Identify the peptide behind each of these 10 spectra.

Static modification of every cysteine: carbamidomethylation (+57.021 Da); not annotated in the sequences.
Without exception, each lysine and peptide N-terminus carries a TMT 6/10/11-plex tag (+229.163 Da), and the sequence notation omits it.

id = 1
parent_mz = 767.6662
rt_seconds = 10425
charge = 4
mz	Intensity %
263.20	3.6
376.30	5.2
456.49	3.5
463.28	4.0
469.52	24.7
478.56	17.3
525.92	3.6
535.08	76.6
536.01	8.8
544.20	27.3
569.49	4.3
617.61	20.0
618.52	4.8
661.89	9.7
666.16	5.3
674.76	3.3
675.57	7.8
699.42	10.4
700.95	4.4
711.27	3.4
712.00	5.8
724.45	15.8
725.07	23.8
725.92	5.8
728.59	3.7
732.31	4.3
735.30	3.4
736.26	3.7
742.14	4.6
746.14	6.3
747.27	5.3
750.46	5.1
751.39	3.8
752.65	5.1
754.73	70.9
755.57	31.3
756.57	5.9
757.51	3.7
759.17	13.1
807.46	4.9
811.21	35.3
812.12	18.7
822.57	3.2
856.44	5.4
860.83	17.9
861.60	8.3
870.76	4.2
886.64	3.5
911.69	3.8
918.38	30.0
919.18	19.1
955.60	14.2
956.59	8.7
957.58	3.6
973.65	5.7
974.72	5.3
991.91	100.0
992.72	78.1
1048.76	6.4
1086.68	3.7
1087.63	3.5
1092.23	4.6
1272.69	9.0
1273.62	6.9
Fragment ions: 754.73 is y12^2+, 811.21 is y13^2+ +L, 860.83 is y14^2+ +V, 918.38 is y15^2+ +D, 991.91 is y16^2+ +F, 699.42 is y17^3+ +I, 456.49 is b2 +LI, 569.49 is b3 +L, 973.65 is b7, 1086.68 is b8 +I, 617.61 is b9^2+ +F, 724.45 is b11^2+ +DV, 955.60 is b7-H2O, 535.08 is y13-H2O^3+ or b8-H2O^2+, 956.59 is b7-H2O M+1
Sequence: LILSETSIFDVLPNFFYHSNQVVR
Reliability: 90%
Competing matches: none
Error: -0.8 ppm
Observed mass: 3066.636 Da

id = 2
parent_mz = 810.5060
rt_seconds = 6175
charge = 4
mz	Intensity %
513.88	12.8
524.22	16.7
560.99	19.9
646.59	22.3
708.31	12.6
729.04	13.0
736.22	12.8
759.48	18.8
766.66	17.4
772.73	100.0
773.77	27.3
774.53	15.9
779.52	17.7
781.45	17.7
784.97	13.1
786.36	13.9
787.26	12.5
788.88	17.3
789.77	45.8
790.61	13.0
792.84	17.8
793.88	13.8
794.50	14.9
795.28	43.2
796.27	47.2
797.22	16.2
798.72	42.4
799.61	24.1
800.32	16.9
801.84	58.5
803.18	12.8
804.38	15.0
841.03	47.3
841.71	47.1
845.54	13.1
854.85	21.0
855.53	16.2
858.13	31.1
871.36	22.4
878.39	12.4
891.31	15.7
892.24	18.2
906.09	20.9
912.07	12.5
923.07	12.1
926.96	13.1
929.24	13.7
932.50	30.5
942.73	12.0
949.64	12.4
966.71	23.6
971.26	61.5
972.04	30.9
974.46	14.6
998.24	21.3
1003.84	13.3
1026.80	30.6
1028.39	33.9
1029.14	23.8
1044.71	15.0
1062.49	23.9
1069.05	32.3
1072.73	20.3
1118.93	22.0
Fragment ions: 841.03 is y9^2+, 1062.49 is y13^2+, 1118.93 is y14^2+ +L, 971.26 is y21^3+, 1026.80 is y5 or y12^2+
Sequence: VPIGPNPVLADQQPLSKPKPVK
Reliability: 90%
Competing matches: none
Error: -1.2 ppm
Observed mass: 3237.995 Da

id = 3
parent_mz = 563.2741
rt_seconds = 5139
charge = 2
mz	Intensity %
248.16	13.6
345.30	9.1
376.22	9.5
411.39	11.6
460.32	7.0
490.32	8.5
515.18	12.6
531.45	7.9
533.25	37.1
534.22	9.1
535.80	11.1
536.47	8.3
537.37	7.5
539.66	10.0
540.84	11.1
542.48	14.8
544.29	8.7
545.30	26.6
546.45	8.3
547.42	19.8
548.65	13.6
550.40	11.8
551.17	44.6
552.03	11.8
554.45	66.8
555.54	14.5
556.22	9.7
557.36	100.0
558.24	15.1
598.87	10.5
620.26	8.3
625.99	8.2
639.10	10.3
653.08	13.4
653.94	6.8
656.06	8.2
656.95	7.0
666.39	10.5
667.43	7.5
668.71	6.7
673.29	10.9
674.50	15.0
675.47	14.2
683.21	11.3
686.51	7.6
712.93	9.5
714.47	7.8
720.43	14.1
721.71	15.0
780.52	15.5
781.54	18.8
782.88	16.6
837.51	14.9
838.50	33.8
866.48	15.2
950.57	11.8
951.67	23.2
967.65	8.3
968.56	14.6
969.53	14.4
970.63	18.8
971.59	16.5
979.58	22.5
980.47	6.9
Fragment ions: 345.30 is y3 +GIR, 460.32 is y4 +D, 551.17 is b3 +M(ox)SS, 666.39 is b4 +D, 781.54 is b5 +D, 838.50 is b6 +G, 951.67 is b7 +I, 533.25 is b3-H2O, 554.45 is precursor-H2O^2+, 534.22 is b3-H2O M+1, 552.03 is b3 M+1
Sequence: M(ox)SSDDGIR
Reliability: 95%
Competing matches: none
Error: +0.1 ppm
Observed mass: 1124.534 Da

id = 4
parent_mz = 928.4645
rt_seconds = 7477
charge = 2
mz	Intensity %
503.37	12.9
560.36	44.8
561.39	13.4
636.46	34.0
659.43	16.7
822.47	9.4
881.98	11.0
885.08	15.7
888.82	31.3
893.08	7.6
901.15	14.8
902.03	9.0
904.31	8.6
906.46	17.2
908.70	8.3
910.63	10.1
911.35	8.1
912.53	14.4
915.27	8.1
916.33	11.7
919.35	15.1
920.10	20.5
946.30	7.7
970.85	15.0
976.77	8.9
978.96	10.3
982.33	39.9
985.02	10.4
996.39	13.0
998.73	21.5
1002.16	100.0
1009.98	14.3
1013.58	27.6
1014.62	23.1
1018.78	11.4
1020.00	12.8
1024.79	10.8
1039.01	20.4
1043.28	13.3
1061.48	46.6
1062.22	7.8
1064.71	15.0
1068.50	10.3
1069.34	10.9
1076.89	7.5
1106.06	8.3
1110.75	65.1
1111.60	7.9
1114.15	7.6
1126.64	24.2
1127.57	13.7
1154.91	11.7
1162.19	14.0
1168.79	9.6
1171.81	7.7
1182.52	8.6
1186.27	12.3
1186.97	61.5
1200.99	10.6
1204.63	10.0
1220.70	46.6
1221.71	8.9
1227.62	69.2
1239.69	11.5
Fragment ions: 636.46 is y5, 1182.52 is y10, 1239.69 is y11 +G, 1220.70 is b9, 1221.71 is b9 M+1
Sequence: NSWGLNFGDQGYIR
Reliability: 90%
Competing matches: none
Error: -3.8 ppm
Observed mass: 1854.914 Da

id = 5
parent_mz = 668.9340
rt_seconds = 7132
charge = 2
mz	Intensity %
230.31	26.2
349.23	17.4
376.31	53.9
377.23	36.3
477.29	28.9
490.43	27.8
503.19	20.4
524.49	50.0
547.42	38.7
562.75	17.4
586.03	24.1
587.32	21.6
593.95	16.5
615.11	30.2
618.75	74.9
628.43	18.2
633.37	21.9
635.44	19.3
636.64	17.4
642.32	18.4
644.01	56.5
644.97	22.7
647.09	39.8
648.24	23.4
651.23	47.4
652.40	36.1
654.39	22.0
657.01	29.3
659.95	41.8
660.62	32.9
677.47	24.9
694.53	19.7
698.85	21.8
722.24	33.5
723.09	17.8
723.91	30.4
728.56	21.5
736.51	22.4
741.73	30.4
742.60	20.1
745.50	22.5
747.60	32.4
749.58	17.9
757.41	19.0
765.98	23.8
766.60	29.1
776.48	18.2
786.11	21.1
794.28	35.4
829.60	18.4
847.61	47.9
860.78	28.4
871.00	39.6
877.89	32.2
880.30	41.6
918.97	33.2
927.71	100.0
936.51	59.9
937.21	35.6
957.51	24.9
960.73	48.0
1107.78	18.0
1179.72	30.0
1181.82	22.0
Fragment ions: 376.31 is y1 +K, 477.29 is y2 +T, 677.47 is y4 +SL, 847.61 is y6 +GL, 960.73 is y7 +L, 490.43 is b2 +FL, 547.42 is b3 +G, 747.60 is b5 +LS, 860.78 is b6 +L, 829.60 is y6-H2O, 349.23 is a1, 659.95 is precursor-H2O^2+
Sequence: FLGLSLTK
Reliability: 99%
Competing matches: none
Error: +0.2 ppm
Observed mass: 1335.853 Da

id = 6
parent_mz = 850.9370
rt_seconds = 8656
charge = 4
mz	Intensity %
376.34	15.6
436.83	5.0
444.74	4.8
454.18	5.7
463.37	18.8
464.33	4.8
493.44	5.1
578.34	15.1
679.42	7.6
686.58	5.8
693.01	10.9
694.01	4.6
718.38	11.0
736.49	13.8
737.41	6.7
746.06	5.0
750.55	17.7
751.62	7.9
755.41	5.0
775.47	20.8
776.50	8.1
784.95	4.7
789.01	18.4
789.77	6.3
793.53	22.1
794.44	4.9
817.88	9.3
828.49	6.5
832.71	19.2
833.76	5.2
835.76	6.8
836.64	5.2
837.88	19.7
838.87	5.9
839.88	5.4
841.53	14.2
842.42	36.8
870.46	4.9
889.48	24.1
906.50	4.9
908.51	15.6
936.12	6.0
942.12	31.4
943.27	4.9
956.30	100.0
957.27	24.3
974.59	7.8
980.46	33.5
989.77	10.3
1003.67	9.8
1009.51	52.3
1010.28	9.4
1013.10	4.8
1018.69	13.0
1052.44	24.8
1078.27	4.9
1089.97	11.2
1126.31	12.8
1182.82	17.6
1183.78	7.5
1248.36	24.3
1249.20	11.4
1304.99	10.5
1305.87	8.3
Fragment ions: 376.34 is y1 +K, 463.37 is y2 +S, 578.34 is y3 +D, 679.42 is y4 +T, 736.49 is y5 +G, 793.53 is y6 +G, 906.50 is y7 +L, 746.06 is y13^2+, 693.01 is b9^2+, 750.55 is b10^2+ +D, 956.30 is b14^2+, 1126.31 is b18^2+, 1182.82 is b19^2+ +L, 1248.36 is b20^2+ +M, 1304.99 is b21^2+ +L, 718.38 is y5-H2O, 775.47 is y6-H2O, 1078.27 is y19-H2O^2+, 464.33 is y2 M+1, 737.41 is y5 M+1, 794.44 is y6 M+1
Sequence: NIFSFYLNRDPEGQPGGELMLGGTDSK
Reliability: 99%
Competing matches: none
Error: +0.4 ppm
Observed mass: 3399.719 Da

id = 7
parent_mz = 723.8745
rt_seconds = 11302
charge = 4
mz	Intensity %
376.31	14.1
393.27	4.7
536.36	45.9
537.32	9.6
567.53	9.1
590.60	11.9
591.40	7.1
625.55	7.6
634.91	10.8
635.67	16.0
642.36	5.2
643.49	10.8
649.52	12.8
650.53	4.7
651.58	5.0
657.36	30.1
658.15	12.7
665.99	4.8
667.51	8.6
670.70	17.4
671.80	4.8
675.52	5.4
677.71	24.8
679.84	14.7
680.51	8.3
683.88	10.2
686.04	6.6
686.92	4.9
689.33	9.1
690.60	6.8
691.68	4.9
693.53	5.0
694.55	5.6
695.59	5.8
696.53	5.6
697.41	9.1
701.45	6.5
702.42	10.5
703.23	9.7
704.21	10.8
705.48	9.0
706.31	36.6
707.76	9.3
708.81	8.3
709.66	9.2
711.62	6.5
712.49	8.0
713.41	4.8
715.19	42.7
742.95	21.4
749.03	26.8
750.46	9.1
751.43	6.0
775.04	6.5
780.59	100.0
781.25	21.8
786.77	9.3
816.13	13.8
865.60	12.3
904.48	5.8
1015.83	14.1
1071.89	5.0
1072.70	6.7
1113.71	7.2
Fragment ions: 376.31 is y1 +K, 536.36 is y2 +C, 649.52 is y3 +L, 750.46 is y4 +T, 816.13 is b11^2+, 1015.83 is b15^2+, 865.60 is b12^2+ or y13-H2O^2+, 537.32 is y2 M+1
Sequence: AYWQVHMDQLEVGNELTLCK
Reliability: 99%
Competing matches: none
Error: -0.9 ppm
Observed mass: 2891.469 Da

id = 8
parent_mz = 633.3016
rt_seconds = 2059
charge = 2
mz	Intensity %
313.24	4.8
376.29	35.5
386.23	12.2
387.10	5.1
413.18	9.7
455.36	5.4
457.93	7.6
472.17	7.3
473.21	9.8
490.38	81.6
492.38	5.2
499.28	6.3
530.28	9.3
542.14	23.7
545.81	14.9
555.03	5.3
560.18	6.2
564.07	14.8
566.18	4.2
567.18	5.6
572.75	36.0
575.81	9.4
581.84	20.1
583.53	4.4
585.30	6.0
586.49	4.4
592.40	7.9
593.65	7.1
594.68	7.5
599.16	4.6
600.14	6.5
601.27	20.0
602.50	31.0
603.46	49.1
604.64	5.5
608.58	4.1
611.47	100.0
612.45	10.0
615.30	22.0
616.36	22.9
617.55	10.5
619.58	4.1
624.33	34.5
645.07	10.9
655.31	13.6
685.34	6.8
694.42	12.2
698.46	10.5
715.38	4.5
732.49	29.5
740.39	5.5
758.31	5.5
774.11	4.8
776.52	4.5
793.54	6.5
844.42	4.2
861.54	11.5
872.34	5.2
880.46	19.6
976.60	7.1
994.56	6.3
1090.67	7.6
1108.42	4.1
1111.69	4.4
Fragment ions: 386.23 is y3 +NPR, 572.75 is y5 +AD, 492.38 is b2 +FD, 694.42 is b4 +SD, 880.46 is b6 +AD, 994.56 is b7 +N, 872.34 is y8-NH3, 976.60 is b7-H2O, 624.33 is precursor-H2O^2+
Sequence: FDSDADNPR
Reliability: 90%
Competing matches: none
Error: -0.0 ppm
Observed mass: 1264.589 Da

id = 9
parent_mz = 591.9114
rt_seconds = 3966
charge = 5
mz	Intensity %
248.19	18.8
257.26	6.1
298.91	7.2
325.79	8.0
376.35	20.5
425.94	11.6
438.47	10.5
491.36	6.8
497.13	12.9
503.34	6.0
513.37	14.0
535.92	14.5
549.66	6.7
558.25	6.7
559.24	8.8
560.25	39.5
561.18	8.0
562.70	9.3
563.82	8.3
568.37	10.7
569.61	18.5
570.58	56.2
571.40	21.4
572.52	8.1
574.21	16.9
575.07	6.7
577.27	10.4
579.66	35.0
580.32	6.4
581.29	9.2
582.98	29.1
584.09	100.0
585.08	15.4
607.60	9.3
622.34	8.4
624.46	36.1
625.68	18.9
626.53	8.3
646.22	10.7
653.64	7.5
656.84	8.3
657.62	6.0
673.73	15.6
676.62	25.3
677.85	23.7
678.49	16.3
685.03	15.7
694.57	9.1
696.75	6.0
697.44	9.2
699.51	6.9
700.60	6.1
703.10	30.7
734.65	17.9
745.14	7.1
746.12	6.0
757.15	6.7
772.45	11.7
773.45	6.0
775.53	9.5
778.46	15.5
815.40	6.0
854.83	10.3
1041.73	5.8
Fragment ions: 376.35 is y1 +K, 513.37 is y2 +H, 257.26 is y2^2+, 325.79 is y3^2+ +H, 778.46 is y4 +Q, 438.47 is y5^2+ +P, 745.14 is y10^2+, 703.10 is y16^3+, 624.46 is b4, 425.94 is b6^2+ +PE, 685.03 is b11^2+, 734.65 is b12^2+ +V, 535.92 is b13^3+ +H, 569.61 is b14^3+ +T, 694.57 is b17^3+ +DFI, 568.37 is y7^2+ or y12^3+
Sequence: LSGHPEFEAGNVHTDFIPQHHK
Reliability: 99%
Competing matches: none
Error: +0.4 ppm
Observed mass: 2954.521 Da

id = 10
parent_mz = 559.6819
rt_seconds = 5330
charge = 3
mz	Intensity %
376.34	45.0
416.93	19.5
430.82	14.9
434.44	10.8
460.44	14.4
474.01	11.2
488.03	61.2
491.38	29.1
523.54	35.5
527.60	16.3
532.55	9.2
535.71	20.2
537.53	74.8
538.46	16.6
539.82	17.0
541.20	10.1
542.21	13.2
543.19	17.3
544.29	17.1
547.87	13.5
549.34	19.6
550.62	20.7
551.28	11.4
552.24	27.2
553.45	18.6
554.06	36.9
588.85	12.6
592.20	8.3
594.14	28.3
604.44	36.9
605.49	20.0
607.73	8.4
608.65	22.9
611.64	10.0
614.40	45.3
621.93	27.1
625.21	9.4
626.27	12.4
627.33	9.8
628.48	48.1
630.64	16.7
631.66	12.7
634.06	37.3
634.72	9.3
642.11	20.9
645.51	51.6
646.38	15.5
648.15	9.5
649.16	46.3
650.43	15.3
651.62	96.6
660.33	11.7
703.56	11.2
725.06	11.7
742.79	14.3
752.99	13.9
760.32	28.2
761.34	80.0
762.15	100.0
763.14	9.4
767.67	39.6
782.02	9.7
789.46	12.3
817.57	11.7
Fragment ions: 376.34 is y1 +K, 491.38 is y2 +D, 604.44 is y3 +I, 703.56 is y4 +V, 817.57 is y5 +N, 488.03 is b4^2+, 537.53 is b5^2+ +V, 594.14 is b6^2+ +I, 651.62 is b7^2+ +D, 554.06 is precursor-H2O^3+
Sequence: KSWNVIDK
Reliability: 95%
Competing matches: none
Error: +0.5 ppm
Observed mass: 1676.024 Da

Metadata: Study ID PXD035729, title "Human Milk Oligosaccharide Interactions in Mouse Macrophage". The sample originates from Mus musculus. Recorded for this sample: strain: RAW 264.7; material: macrophage cells; extract: streptavidin enrichment of probe-crosslinked proteins. Proteolytic enzyme: trypsin. MS/MS fragmentation: CID. Expect fragment mass errors of up to 0.5 m/z.